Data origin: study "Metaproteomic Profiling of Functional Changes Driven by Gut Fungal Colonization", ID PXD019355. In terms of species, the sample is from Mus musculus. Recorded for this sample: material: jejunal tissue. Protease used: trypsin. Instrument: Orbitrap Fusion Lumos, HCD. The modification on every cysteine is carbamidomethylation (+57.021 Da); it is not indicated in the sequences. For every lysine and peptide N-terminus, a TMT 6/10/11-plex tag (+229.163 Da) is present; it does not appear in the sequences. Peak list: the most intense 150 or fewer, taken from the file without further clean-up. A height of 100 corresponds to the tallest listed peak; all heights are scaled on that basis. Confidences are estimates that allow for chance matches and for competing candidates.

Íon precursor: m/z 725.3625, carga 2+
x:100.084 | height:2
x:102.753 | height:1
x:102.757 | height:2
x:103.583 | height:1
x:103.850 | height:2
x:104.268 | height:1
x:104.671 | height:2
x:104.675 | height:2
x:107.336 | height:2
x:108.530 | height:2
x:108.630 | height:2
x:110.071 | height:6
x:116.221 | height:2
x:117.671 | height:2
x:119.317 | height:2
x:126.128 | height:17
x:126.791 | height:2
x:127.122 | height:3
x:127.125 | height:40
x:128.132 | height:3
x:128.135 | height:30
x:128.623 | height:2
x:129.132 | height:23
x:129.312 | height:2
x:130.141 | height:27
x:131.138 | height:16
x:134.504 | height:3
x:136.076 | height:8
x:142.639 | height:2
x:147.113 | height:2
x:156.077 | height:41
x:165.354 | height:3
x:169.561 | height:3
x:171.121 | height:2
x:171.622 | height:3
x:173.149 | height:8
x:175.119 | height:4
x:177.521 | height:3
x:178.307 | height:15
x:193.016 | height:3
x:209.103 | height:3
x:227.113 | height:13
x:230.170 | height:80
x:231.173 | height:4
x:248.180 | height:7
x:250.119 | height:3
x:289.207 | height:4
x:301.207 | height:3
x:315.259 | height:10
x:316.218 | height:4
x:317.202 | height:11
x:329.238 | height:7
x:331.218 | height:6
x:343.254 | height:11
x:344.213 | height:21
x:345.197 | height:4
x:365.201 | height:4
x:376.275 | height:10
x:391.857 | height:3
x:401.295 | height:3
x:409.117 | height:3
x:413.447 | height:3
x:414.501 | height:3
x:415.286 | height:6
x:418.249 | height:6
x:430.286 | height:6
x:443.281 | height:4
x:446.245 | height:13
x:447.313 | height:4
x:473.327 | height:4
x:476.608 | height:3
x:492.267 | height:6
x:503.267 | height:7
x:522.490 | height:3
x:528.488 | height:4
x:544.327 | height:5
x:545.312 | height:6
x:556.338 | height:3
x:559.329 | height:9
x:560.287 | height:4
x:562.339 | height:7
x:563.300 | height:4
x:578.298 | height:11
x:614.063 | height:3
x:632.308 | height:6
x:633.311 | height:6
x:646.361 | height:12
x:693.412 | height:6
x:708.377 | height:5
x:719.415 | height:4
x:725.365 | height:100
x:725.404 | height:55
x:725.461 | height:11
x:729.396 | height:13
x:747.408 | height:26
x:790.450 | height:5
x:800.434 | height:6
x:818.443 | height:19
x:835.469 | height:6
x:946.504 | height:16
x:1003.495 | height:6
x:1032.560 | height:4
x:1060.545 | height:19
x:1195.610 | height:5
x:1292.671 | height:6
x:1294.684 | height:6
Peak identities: 156.077 = y1, 227.113 = y2, 343.254 = b1, 430.286 = b2, 559.329 = b3, 646.361 = b4, 747.408 = b5, 818.443 = b6, 946.504 = b7, 1060.545 = b8, 209.103 = y2-H2O, 729.396 = b5-H2O, 800.434 = b6-H2O, 315.259 = a1, 719.415 = a5, 790.450 = a6, 725.365 = precursor^2, 110.071 = immonium H, 136.076 = immonium Y, 230.170 = cleaved tag, 126.128 = tag reporter, 127.122 = tag reporter, 127.125 = tag reporter, 128.132 = tag reporter, 128.135 = tag reporter, 129.132 = tag reporter, 130.141 = tag reporter, 131.138 = tag reporter, 231.173 = cleaved tag iso1
Peptide candidates:
#1 ISESTAQNYAH - 99%
Modifications: only the fixed ones
Theoretical neutral mass: 1448.7099 Da
Termini: one end was not made by the enzyme
Order taken from the database: none